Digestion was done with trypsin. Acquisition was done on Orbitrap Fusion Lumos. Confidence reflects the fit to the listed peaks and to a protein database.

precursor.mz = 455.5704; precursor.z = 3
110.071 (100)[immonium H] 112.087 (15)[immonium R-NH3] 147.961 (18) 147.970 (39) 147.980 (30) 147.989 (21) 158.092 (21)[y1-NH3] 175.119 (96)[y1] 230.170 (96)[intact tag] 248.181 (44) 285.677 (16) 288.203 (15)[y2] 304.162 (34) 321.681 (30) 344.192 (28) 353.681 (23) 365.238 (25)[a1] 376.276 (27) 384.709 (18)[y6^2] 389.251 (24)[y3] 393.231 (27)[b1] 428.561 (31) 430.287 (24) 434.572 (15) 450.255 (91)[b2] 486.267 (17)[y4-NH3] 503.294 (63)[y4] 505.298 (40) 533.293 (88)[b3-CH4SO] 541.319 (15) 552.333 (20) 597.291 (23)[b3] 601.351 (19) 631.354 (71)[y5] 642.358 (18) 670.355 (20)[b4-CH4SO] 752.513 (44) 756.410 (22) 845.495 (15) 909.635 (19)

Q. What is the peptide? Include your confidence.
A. [TMT6plex]-YGM[Oxidation]HQNTLR
Match confidence: near certain